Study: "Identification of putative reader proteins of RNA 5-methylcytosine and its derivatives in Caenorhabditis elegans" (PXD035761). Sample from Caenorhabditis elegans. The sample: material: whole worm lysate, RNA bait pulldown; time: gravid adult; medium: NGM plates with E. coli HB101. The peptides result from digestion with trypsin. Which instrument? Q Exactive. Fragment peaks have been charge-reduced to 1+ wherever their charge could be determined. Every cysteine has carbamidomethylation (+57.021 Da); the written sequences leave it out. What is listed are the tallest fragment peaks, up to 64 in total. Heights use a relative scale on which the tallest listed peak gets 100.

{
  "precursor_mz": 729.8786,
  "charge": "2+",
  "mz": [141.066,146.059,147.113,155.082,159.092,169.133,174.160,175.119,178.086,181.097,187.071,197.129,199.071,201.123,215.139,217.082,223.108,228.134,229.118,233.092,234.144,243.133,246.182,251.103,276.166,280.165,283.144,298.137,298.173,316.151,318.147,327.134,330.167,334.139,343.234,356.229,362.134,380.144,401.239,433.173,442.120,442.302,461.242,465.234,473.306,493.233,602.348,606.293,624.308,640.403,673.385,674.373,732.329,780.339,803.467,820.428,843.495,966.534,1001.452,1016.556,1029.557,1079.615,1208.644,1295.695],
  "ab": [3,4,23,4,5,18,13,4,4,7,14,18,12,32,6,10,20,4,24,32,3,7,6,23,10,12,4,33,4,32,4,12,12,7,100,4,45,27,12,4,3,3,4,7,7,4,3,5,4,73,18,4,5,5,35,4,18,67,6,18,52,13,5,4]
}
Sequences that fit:
  YSEIYYPTVPVK (high)
Modified residues: none | Monoisotopic mass: 1457.7442 Da | Error: -1.1 ppm | Intensity explained: 63% | Backbone bonds with an ion: 10 of 11 | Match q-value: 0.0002 | Measured neutral mass: 1457.743 Da | Order taken from the database: P7-T8
Peak labels:
| m/z | ion |
|---|---|
| 147.11 | y1+ |
| 169.13 | internal VP-CO |
| 197.13 | internal VP |
| 199.07 | internal SE-H2O |
| 201.12 | internal TV |
| 215.14 | internal EI-CO |
| 217.08 | internal SE |
| 223.11 | a2+ |
| 233.09 | b2-H2O+ |
| 243.13 | internal EI |
| 246.18 | y2+ |
| 251.10 | b2+ |
| 327.13 | internal YY |
| 330.17 | internal SEI |
| 343.23 | y3+ |
| 362.13 | b3-H2O+ |
| 380.14 | b3+ |
| 442.30 | y4+ |
| 461.24 | internal YPTV |
| 465.23 | a4+ |
| 493.23 | b4+ |
| 640.40 | y6+ |
| 803.47 | y7+ |
| 966.53 | y8+ |
| 1079.62 | y9+ |
| 1208.64 | y10+ |
| 1295.70 | y11+ |